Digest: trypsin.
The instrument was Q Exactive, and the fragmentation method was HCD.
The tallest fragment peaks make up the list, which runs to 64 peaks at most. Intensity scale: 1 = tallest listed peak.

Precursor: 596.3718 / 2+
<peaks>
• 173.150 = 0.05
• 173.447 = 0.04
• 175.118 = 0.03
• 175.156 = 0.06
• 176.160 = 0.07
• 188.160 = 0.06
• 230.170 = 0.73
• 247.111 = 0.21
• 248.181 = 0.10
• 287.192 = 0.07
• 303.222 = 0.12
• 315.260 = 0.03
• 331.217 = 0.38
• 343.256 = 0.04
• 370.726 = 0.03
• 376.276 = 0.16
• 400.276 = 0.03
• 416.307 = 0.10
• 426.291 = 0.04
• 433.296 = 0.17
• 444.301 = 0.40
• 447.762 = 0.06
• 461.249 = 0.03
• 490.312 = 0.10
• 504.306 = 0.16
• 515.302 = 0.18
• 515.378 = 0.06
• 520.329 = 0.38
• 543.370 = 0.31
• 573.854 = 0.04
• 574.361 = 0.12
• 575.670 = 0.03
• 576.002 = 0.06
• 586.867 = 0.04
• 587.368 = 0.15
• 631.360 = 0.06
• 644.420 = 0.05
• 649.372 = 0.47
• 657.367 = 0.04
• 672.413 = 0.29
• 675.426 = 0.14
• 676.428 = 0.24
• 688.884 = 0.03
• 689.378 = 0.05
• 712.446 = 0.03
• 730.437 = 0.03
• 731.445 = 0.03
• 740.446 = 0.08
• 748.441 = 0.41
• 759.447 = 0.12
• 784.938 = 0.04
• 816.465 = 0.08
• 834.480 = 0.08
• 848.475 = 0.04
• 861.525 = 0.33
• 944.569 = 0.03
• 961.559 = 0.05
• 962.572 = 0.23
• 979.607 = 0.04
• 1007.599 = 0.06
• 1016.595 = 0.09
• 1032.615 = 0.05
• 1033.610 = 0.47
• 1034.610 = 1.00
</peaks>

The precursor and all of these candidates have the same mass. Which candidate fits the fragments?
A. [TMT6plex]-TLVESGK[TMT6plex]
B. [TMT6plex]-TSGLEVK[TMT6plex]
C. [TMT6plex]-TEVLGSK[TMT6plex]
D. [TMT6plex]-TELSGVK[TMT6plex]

Candidate A, [TMT6plex]-TLVESGK[TMT6plex]. Matched b and y ion counts: 12 for A, 4 for B, 6 for C and 4 for D.

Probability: 99%
Fragment assignments:
* 230.170 = cleaved tag
* 303.222 = a1
* 331.217 = b1
* 376.276 = y1
* 416.307 = a2
* 426.291 = b2-H2O
* 433.296 = y2
* 444.301 = b2
* 515.378 = a3
* 520.329 = y3
* 543.370 = b3
* 587.368 = p-H2O²⁺
* 631.360 = y4-H2O
* 644.420 = a4
* 649.372 = y4
* 672.413 = b4
* 731.445 = a5
* 748.441 = y5
* 759.447 = b5
* 816.465 = b6
* 861.525 = y6